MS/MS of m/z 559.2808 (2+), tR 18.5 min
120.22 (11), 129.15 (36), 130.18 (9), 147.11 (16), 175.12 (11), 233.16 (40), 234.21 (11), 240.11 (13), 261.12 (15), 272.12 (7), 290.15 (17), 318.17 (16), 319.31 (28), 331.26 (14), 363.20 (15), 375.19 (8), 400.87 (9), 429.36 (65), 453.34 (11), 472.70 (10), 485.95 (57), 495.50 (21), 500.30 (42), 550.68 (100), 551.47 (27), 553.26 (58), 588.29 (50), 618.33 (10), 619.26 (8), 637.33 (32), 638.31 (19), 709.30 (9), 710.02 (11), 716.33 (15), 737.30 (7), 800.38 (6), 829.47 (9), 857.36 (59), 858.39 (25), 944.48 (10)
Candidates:
#1 FLGYHHTSR (high)
Mods: none; Theoretical neutral mass: 1116.5465 Da; Mass error: +0.5 ppm; Matched intensity: 59%; Backbone bonds with an ion: 7 of 8; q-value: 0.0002; Protein match: Myotubularin-related protein 5 (Sbf1, Q6ZPE2); Observed mass: 1116.547 Da; Residues whose order the peaks leave open: T7-S8
Peak identities:
| m/z | ion |
|---|---|
| 175.12 | y1 |
| 233.16 | a2 |
| 261.12 | b2 |
| 290.15 | a3 |
| 318.17 | b3 |
| 319.31 | y5++ |
| 363.20 | y3 |
| 400.87 | y6++ |
| 429.36 | y7++ |
| 485.95 | y8++ |
| 500.30 | y4 |
| 550.68 | prec-H2O++ |
| 618.33 | b5 |
| 637.33 | y5 |
| 737.30 | b6-H2O |
| 800.38 | y6 |
| 857.36 | y7 |
| 858.39 | y7 M+1 |

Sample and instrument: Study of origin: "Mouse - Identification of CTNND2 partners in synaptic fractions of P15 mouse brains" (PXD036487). Organism of origin: Mus musculus. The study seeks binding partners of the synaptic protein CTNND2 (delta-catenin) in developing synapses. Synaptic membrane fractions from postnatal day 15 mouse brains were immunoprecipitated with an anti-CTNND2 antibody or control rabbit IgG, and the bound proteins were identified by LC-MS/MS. Conditions of this sample: strain: Swiss; material: brain synaptic membrane fraction; time: postnatal day 15. The sample was digested using trypsin. Mass spectrometer: Orbitrap Fusion. Fragmentation method: HCD. Low-resolution MS/MS; allow 0.5 m/z on fragment masses.